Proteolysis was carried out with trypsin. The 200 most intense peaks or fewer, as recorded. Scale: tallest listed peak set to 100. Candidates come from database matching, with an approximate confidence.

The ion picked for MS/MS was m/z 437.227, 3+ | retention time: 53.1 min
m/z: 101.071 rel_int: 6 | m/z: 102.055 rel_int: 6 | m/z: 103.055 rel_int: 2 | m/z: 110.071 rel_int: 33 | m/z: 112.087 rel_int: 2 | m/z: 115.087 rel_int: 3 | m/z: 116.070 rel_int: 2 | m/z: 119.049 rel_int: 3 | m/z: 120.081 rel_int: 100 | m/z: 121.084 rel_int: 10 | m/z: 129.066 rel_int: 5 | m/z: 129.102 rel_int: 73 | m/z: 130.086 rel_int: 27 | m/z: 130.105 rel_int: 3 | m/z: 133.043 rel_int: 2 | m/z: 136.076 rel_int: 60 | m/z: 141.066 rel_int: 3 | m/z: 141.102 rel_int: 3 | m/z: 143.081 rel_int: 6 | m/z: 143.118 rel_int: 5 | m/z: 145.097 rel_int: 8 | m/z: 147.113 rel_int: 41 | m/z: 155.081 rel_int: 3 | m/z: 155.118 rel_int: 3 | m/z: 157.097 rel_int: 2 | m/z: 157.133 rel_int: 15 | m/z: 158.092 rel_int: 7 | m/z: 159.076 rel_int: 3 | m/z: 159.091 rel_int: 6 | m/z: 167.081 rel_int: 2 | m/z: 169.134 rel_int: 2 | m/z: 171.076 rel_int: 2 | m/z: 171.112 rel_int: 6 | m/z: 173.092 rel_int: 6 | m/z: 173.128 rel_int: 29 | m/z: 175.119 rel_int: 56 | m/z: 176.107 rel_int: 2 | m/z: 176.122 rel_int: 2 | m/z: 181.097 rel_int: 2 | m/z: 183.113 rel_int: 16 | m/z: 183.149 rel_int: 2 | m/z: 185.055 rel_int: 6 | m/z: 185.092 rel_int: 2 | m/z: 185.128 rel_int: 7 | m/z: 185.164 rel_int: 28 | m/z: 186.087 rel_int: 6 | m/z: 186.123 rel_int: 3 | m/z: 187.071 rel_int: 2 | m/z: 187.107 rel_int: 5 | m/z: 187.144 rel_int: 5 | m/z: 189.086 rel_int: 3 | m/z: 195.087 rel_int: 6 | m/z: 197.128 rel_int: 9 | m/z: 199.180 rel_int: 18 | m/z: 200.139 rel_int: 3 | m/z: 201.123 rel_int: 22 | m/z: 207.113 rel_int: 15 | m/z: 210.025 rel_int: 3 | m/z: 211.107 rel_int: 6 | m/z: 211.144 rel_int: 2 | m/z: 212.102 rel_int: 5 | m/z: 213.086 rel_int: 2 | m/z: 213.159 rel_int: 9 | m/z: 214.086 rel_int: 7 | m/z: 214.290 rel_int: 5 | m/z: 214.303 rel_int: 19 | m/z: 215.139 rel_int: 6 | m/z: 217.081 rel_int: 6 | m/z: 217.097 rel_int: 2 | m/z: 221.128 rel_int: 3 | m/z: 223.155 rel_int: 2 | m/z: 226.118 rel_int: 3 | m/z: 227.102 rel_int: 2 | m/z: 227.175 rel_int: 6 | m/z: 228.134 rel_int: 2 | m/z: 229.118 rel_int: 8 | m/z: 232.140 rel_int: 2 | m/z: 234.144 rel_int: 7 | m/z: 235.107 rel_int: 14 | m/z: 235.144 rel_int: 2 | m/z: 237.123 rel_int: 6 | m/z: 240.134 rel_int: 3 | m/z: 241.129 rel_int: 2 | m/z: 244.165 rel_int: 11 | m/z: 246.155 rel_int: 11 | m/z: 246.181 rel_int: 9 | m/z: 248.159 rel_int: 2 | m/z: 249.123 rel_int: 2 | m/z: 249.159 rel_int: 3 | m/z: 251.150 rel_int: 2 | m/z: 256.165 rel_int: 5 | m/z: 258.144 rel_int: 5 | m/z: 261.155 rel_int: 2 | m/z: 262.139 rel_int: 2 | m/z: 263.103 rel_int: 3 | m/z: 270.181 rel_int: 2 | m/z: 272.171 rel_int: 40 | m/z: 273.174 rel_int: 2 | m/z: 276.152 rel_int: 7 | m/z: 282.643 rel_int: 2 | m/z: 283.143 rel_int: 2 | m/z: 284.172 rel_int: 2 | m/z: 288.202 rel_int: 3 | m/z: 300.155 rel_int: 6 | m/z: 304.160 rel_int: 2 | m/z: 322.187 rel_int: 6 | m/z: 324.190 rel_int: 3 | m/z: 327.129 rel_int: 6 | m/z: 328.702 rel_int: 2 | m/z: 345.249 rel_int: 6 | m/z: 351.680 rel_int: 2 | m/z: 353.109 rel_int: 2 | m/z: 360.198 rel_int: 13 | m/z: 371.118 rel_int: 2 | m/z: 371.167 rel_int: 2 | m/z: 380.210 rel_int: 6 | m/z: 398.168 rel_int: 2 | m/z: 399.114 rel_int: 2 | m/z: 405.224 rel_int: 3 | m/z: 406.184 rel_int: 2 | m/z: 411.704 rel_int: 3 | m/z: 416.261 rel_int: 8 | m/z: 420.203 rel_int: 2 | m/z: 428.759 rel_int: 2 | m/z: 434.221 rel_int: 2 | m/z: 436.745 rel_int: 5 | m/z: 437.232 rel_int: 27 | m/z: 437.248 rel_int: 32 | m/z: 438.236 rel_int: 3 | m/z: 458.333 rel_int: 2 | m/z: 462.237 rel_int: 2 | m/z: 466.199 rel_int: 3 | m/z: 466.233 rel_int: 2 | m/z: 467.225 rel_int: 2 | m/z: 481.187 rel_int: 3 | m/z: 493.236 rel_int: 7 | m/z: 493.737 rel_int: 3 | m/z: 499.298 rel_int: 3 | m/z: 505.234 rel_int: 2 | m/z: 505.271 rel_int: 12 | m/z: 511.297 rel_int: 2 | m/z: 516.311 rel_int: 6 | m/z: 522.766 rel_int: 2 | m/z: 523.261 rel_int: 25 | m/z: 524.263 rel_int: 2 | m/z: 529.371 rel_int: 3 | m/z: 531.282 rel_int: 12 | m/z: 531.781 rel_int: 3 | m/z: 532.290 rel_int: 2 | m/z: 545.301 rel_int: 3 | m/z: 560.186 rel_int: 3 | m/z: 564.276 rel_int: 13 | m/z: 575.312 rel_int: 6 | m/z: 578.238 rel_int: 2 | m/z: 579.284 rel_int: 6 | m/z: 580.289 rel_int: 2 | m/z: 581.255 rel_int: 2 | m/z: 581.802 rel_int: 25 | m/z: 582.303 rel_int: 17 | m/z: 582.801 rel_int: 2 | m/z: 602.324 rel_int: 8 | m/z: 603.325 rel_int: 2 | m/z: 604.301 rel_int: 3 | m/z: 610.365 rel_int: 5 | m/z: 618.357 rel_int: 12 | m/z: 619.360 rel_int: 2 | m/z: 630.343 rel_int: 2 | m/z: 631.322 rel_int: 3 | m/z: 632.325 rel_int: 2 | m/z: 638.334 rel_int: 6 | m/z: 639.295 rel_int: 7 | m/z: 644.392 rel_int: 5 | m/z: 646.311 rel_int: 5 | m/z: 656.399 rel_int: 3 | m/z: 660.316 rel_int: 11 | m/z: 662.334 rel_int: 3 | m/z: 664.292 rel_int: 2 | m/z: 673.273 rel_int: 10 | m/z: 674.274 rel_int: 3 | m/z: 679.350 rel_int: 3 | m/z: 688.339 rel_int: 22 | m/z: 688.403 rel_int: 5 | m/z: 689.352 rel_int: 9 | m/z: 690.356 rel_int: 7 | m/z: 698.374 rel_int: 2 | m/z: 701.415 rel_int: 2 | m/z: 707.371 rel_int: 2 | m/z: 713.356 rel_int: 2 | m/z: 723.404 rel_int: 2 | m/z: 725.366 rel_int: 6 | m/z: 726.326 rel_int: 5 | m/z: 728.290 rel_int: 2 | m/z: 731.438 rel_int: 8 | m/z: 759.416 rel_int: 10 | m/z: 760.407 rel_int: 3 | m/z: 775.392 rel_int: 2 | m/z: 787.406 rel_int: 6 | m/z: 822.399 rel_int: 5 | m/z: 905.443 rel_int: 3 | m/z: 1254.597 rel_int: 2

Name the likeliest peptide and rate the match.
FTRPEGVYNAR
Confidence: confident, 99%
Next best: none found

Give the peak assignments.
102.055: E immonium; 112.087: R-NH3 immonium; 120.081: F immonium; 121.084: F immonium isotope; 136.076: Y immonium; 158.092: y1-NH3; 175.119: y1; 176.122: y1 isotope; 221.128: a2; 246.155: y2; 249.123: b2; 360.198: y3; 405.224: b3; 467.225: b8-NH3++; 522.766: y9-NH3++; 523.261: y4; 524.263: y4 isotope; 531.282: y9++; 531.781: y9++ isotope; 581.802: y10++; 582.303: y10++ isotope; 582.801: y10++ 2nd isotope; 603.325: a5; 631.322: b5; 632.325: b5 isotope; 679.350: y6; 688.339: b6; 759.416: a7; 787.406: b7; 905.443: y8

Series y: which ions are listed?
y1, y2, y3, y4, y6, y8, y9 and y10.

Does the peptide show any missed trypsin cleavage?
None present.

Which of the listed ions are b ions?
b2, b3, b5, b6 and b7.